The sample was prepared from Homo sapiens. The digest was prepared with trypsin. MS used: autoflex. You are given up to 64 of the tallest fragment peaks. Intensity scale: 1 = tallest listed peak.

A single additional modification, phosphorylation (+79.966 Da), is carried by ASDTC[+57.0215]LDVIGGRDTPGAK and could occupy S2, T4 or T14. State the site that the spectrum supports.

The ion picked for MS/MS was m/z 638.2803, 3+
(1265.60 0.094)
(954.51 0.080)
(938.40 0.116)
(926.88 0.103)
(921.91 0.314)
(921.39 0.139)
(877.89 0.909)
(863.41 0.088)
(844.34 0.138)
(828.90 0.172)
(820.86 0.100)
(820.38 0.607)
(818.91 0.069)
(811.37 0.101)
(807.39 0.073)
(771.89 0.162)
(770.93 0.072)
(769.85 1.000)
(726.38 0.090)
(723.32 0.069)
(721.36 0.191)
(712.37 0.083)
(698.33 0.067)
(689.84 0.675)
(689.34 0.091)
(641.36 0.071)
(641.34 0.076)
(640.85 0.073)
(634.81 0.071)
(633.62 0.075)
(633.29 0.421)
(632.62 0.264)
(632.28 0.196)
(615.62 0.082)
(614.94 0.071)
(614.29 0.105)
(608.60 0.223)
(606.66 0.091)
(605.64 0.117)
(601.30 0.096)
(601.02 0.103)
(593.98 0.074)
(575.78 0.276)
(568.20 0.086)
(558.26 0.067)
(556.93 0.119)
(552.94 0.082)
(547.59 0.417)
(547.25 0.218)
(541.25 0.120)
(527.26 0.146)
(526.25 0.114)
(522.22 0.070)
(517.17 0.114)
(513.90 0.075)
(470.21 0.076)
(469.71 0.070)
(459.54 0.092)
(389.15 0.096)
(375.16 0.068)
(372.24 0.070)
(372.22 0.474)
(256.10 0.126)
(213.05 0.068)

The site is T14, that is, ASDTC[+57.0215]LDVIGGRDT[+79.9663]PGAK. Looking at y12^2+ at 633.29, y13^2+ at 689.84 and y14^2+ at 769.85, the match is with T14, not with T4. Checked against y13^2+ at 689.84, y14^2+ at 769.85 and y16^2+ at 877.89: T14 fits, no fit for S2.

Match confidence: very high, 99%
Interpreted peaks: 372.22: y4; 375.16: b4; 389.15: int C[+57.0215]LD; 469.71: y9^2+; 470.21: y9^2+ iso1; 517.17: b5-18; 526.25: y10^2+; 547.25: y15^3+; 547.59: y15^3+ iso1; 575.78: y11^2+; 614.29: b12-18^2+; 632.28: p-18^3+; 632.62: p-18^3+ iso1; 633.29: y12^2+; 640.85: y13-98^2+; 689.84: y13^2+; 726.38: y7-98; 769.85: y14^2+; 811.37: y15-18^2+; 820.38: y15^2+; 828.90: y16-98^2+; 844.34: b8-18; 877.89: y16^2+; 921.39: y17^2+; 938.40: y9; 1265.60: y12